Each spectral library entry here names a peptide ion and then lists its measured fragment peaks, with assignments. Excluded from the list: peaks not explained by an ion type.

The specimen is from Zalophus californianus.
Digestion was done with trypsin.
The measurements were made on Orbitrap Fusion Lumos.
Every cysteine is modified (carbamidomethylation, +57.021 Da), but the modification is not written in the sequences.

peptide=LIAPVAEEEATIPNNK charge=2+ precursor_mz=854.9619
169.0970 6 AP internal
169.1333 20 PV-CO internal
197.1282 14 PV internal
199.1803 27 a2
227.1753 26 b2
261.1562 10 y2
268.1658 16 APV internal
326.1465 6 PNN internal
397.2084 10 PVAE internal
455.2245 14 y4-NH3
472.2518 100 y4
526.2513 8 PVAEE internal
585.3361 7 y5
686.3832 6 y6
757.4185 8 y7
886.4626 6 y8
1015.5007 7 y9
1144.5459 8 y10
1215.5839 21 y11
1411.7089 7 y13
How sure: 99%

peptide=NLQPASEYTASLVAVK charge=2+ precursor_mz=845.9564
147.1134 12 y1
169.0979 8 PA internal
200.1402 76 a2
228.1354 37 b2
242.1512 10 LQ internal
297.1573 10 QPA internal
317.2202 15 y3
338.1840 8 b3-H2O
339.1685 18 b3-NH3
356.1953 52 b3
385.1748 10 PASE internal
416.2896 9 y4
548.2385 10 PASEY internal
616.4058 10 y6
687.4448 14 y7
723.3878 14 y14-H2O++
788.4925 17 y8
951.5574 20 y9
1080.5944 9 y10
1167.6302 20 y11
1238.6683 12 y12
1335.7222 100 y13
How sure: 99%

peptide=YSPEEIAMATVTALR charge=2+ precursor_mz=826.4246
136.0762 7 imm Y
175.1197 9 y1
199.1087 15 PE-CO internal
223.1089 6 a2
227.1039 28 PE internal
259.0941 3 EE internal
314.1363 3 SPE internal
356.1473 52 PEE internal
359.2425 4 y3
443.1802 6 SPEE internal
460.2905 7 y4
469.2318 13 PEEI internal
540.2699 9 PEEIA internal
559.3594 7 y5
606.2439 3 b5
660.4070 20 y6
701.3739 5 y13++
731.4448 38 y7
862.4854 54 y8
933.5226 100 y9
1046.6060 42 y10
1157.6390 4 y11-H2O
1175.6500 37 y11
1304.6925 15 y12
1401.7443 15 y13
How sure: 99%